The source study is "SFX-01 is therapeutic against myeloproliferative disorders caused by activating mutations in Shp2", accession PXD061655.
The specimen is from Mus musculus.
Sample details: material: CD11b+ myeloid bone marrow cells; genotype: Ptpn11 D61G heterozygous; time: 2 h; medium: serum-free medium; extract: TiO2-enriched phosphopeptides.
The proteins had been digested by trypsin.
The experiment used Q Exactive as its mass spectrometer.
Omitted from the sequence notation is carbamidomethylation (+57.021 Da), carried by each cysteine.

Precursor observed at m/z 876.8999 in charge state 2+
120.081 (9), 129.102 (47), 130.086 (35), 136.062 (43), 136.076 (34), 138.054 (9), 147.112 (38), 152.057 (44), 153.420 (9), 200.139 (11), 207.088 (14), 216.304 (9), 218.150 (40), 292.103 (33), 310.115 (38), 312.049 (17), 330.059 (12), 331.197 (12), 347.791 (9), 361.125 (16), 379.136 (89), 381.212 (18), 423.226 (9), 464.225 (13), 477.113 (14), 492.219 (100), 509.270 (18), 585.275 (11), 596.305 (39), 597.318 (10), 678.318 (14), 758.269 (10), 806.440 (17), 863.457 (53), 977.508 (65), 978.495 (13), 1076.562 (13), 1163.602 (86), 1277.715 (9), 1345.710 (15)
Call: GDHS[+79.9663]ISVNGPLSGAYAK [99%]
Modifications: phosphorylation on S4 | Elemental formula: C72H114N21O28P | Mass error: -1.6 ppm | Matched intensity: 75% | Bond coverage: 12 of 16 | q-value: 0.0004
Explained peaks:
y1-H2O: 129.102
y1-NH3: 130.086
Y immonium: 136.076
y1: 147.112
y2-H2O: 200.139
y2: 218.150
b3-H2O: 292.103
b3: 310.115
b4-H3PO4: 379.136
y3: 381.212
y9-H2O 2+: 423.226
b4: 477.113
b5-H3PO4: 492.219
y5: 509.270
y6: 596.305
b7-H3PO4: 678.318
y8: 806.440
y9: 863.457
y10: 977.508
y11: 1076.562
y12: 1163.602
y14-H3PO4: 1345.710